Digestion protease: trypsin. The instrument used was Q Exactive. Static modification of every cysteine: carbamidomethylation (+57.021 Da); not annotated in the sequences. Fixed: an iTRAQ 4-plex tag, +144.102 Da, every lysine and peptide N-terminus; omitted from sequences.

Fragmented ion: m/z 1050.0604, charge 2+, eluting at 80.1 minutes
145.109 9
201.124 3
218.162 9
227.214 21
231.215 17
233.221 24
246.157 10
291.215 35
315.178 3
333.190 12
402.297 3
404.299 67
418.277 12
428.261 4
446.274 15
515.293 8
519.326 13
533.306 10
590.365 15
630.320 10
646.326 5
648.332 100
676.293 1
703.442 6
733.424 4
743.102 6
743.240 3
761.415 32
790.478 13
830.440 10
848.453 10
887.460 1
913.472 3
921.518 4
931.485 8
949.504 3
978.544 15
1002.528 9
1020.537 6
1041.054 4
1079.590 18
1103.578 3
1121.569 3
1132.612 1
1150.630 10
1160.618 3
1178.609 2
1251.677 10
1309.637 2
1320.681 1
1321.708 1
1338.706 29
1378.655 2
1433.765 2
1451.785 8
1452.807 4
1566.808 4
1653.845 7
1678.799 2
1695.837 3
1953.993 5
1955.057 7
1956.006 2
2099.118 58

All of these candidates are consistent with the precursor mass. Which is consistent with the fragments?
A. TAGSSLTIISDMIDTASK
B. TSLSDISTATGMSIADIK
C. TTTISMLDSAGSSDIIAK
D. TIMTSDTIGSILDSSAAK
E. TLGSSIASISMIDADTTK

B, i.e. TSLSDISTATGMSIADIK. For the b and y ions, the match counts are 2 for A, 28 for B, 5 for C, 2 for D and 2 for E.

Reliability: 0.99
Marked peaks: 145.109 = whole tag | 201.124 = int(SL) | 218.162 = a(1) | 246.157 = b(1) | 291.215 = y(1) | 315.178 = b(2)-H2O | 333.190 = b(2) | 404.299 = y(2) | 418.277 = a(3) | 428.261 = b(3)-H2O | 446.274 = b(3) | 515.293 = b(4)-H2O | 519.326 = y(3) | 533.306 = b(4) | 590.365 = y(4) | 630.320 = b(5)-H2O | 648.332 = b(5) | 703.442 = y(5) | 733.424 = a(6) | 761.415 = b(6) | 790.478 = y(6) | 830.440 = b(7)-H2O | 848.453 = b(7) | 921.518 = y(7) | 931.485 = b(8)-H2O | 949.504 = b(8) | 978.544 = y(8) | 1002.528 = b(9)-H2O | 1020.537 = b(9) | 1041.054 = parent-H2O++ | 1079.590 = y(9) | 1103.578 = b(10)-H2O | 1121.569 = b(10) | 1132.612 = y(10)-H2O | 1150.630 = y(10) | 1178.609 = b(11) | 1251.677 = y(11) | 1309.637 = b(12) | 1320.681 = y(12)-H2O | 1338.706 = y(12) | 1378.655 = b(13)-H2O | 1433.765 = y(13)-H2O | 1451.785 = y(13) | 1566.808 = y(14) | 1653.845 = y(15) | 1695.837 = b(16) | 2099.118 = parent